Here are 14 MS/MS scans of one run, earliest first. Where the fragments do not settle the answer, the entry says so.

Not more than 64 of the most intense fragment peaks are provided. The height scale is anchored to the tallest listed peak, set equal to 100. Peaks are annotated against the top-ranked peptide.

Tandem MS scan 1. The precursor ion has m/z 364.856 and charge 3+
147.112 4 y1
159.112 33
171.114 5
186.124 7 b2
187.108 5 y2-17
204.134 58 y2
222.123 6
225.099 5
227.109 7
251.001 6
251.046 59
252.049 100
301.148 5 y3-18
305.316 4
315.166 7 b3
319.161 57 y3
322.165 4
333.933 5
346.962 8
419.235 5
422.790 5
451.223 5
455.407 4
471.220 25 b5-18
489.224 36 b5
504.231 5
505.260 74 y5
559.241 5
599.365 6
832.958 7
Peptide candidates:
#1 KGESSVSVDGK, 0.99
Measured neutral mass: 1091.546 Da

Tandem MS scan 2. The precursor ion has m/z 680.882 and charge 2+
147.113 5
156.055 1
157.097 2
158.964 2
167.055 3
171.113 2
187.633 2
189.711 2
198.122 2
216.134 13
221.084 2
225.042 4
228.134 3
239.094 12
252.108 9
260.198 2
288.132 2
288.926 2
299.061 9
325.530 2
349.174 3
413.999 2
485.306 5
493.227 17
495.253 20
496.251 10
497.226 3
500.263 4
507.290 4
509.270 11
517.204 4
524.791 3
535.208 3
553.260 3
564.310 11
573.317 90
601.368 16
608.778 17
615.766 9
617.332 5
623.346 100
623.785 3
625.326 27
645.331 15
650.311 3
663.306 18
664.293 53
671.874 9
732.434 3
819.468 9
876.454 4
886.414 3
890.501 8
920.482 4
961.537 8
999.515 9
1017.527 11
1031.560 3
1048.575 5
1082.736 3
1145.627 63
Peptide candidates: unidentified
Measured neutral mass: 1359.749 Da

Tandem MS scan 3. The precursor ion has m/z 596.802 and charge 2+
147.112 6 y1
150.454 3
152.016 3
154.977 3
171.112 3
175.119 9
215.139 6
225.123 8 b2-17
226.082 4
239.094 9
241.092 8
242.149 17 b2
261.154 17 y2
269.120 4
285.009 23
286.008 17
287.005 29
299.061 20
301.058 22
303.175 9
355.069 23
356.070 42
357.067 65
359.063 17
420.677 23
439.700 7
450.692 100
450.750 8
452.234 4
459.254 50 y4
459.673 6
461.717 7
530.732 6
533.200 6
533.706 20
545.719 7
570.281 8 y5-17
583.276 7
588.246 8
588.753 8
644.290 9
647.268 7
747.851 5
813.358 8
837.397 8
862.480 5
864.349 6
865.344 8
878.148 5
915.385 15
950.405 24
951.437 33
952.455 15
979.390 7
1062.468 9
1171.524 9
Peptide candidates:
#1 LQNSYQPTNK, 0.85
Measured neutral mass: 1191.589 Da

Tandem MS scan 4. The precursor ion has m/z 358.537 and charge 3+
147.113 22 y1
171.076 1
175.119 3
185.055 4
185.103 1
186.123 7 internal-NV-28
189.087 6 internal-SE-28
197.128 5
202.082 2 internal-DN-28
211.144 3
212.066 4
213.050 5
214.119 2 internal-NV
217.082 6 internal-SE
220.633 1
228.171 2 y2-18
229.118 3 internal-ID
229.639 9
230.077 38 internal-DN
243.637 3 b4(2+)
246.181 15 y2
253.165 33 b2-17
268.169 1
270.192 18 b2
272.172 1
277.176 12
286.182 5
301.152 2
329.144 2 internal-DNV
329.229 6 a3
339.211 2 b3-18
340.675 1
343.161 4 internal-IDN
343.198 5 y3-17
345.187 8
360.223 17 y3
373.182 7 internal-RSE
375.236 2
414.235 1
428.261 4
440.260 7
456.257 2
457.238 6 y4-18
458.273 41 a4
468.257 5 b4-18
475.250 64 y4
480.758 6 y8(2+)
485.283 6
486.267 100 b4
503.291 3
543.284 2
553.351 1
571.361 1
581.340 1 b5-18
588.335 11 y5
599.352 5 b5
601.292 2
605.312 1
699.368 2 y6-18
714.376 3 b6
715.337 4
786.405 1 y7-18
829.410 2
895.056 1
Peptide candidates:
#1 LRSEIDNVK, 0.99
Measured neutral mass: 1072.589 Da

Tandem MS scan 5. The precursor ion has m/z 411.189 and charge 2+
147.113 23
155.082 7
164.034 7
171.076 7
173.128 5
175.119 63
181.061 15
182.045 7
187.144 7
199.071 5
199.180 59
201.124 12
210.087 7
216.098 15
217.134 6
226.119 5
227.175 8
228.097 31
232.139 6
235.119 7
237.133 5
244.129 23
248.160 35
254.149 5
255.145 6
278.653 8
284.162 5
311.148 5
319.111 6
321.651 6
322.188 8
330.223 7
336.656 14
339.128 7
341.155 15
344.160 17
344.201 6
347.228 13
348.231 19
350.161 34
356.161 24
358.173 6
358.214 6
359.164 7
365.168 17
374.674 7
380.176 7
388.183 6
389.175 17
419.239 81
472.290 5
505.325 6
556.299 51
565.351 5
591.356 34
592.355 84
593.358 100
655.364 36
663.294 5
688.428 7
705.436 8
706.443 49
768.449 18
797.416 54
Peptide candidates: unidentified
Measured neutral mass: 820.363 Da

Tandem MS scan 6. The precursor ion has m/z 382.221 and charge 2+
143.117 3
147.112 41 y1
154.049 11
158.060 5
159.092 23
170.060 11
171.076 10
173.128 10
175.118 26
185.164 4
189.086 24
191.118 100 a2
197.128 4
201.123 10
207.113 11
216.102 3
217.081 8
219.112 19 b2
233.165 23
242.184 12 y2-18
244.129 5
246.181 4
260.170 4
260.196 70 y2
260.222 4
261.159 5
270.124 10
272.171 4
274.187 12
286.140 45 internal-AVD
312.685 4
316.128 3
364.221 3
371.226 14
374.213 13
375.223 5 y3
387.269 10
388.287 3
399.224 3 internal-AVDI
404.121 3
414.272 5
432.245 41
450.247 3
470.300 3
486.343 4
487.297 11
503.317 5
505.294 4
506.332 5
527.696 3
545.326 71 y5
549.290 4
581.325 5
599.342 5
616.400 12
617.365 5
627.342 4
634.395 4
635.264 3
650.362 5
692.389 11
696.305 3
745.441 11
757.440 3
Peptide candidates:
#1 AFAVDIK, 0.90
Measured neutral mass: 762.427 Da

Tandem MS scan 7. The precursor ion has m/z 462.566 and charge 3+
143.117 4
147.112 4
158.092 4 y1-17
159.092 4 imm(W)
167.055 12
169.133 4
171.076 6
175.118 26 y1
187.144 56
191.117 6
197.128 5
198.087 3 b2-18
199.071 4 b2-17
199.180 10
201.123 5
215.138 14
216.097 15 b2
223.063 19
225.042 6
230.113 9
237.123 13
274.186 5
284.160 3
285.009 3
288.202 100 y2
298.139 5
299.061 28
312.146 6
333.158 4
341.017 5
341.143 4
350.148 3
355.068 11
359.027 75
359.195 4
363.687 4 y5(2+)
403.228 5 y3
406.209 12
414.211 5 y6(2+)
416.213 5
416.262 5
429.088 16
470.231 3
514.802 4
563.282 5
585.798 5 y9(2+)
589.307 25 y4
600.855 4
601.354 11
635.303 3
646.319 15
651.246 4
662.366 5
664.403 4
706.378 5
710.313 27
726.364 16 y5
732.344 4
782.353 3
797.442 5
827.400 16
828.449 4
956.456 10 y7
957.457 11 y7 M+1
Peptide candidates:
#1 TNTLETHWDIR, 0.99
Measured neutral mass: 1384.676 Da

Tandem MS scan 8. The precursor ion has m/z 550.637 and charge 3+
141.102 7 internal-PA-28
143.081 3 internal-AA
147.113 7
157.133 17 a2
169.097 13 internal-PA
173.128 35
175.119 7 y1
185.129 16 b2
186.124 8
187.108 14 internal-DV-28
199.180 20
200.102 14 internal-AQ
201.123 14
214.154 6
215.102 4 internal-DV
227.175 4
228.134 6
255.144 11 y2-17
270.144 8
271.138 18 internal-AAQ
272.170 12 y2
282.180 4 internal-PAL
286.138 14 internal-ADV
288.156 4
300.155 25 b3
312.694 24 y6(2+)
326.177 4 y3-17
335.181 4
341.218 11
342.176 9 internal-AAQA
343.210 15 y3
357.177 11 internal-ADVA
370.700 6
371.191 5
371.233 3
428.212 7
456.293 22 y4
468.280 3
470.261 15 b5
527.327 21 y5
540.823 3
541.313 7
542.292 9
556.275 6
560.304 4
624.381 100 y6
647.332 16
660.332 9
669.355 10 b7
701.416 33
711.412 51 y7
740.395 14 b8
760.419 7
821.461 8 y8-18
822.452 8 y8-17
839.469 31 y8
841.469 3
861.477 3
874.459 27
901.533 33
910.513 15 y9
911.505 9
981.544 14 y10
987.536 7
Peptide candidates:
#1 LADVAAQAAQSPALAPR, 0.99
Measured neutral mass: 1648.889 Da
Likely co-fragmented peptide: ILNLSGNELK (2+), giving y1 147.113, b2 227.175, b3 341.218, y5 560.304, y6 647.332, y7 760.419, y8 874.459

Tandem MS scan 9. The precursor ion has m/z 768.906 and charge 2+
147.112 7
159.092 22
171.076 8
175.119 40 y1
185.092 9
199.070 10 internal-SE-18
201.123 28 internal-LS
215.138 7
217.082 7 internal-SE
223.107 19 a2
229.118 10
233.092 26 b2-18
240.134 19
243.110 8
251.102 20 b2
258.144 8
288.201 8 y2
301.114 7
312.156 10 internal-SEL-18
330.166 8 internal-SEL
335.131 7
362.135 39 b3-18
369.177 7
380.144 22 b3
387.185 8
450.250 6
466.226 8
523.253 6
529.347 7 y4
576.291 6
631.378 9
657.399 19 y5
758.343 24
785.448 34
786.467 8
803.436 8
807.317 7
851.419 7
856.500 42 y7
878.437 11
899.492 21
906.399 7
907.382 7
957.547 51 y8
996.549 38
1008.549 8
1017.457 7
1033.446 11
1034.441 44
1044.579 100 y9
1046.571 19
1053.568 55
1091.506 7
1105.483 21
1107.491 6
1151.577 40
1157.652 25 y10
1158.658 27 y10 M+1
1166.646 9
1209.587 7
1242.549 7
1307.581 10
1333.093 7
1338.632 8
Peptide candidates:
#1 YSELSTAQQQLIR, 0.99
Measured neutral mass: 1535.797 Da

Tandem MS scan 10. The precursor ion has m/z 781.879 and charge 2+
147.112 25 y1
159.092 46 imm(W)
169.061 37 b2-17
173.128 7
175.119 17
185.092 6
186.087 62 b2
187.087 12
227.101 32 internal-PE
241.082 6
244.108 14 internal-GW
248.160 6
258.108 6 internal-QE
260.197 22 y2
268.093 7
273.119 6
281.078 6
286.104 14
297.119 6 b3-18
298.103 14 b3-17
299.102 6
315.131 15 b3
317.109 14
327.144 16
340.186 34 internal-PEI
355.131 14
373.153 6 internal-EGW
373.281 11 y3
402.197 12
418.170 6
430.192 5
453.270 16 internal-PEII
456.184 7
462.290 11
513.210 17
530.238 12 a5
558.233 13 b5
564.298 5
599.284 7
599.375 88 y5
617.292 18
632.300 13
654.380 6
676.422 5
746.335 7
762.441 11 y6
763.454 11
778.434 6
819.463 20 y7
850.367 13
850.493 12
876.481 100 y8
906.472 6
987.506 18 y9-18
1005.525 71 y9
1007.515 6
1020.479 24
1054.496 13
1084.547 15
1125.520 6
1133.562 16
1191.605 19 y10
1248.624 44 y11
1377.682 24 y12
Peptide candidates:
#1 GQEGWEGGYPEIIK, 0.99
Measured neutral mass: 1561.743 Da

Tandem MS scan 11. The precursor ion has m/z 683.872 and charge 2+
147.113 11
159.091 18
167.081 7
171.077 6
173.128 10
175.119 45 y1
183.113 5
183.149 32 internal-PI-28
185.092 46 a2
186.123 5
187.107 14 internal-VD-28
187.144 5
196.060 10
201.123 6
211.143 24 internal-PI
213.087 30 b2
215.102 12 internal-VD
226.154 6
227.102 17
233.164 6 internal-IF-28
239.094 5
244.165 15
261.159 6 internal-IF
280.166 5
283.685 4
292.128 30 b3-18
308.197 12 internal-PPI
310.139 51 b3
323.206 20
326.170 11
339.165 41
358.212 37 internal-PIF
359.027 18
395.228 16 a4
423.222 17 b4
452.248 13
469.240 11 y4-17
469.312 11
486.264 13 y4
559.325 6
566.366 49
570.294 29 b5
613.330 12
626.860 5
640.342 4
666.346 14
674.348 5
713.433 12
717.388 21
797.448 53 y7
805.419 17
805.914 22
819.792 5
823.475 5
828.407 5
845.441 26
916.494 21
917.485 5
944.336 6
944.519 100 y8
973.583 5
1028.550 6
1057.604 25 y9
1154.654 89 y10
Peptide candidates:
#1 DPPIFIPTPVDR, 0.99
Measured neutral mass: 1365.729 Da

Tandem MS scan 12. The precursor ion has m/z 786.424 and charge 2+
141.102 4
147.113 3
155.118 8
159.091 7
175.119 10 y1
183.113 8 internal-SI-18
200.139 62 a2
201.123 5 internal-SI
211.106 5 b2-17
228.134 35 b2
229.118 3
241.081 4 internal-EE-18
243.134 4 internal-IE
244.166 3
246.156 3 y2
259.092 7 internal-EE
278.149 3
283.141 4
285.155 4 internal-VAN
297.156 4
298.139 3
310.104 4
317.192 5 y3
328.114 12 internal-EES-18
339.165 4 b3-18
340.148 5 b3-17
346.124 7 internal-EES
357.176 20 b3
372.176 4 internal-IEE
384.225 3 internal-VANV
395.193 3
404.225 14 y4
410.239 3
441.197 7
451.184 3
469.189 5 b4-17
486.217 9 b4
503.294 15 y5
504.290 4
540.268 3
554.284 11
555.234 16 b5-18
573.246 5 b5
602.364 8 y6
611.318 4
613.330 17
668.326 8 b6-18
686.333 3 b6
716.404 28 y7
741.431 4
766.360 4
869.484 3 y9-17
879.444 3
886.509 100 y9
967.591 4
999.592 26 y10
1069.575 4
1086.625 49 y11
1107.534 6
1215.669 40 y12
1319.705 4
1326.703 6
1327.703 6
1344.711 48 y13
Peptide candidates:
#1 NIEESIVANVVSAAR, 0.99
Measured neutral mass: 1570.833 Da

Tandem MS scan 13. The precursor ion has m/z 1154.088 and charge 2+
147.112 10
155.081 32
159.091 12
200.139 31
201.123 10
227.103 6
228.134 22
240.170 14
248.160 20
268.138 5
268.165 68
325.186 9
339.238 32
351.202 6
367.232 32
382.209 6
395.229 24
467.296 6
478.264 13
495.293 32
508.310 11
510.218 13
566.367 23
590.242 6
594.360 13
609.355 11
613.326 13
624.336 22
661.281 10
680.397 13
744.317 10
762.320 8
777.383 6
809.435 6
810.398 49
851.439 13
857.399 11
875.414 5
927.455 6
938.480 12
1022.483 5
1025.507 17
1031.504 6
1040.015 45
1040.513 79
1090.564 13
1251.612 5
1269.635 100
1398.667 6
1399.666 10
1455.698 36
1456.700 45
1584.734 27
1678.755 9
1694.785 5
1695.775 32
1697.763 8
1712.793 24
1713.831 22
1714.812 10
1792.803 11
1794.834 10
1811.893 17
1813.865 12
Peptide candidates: unassigned
Measured neutral mass: 2306.161 Da

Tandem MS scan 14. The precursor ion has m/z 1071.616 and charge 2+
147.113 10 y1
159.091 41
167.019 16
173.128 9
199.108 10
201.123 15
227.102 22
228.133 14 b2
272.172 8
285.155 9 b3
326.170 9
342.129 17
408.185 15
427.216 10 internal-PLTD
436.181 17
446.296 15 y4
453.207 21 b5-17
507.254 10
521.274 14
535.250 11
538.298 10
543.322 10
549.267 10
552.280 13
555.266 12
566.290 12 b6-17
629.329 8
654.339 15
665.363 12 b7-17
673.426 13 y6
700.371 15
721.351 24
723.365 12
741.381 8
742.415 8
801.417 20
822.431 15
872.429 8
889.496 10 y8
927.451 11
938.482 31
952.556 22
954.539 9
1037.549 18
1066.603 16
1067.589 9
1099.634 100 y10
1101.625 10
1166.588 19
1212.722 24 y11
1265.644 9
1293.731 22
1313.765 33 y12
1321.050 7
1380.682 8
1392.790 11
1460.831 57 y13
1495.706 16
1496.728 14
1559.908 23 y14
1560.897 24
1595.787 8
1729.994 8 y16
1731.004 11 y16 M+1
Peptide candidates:
#1 LNGQGLVFTLPLTDQVSVIK, 0.99
Measured neutral mass: 2141.217 Da

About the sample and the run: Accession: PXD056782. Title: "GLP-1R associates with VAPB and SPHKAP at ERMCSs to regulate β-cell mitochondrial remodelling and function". Origin (species): Rattus norvegicus. Sample conditions: material: beta cell line (insulinoma cells); extract: anti-FLAG co-immunoprecipitate, on-bead tryptic digest. The digesting enzyme was trypsin. Acquisition: HCD on Q Exactive.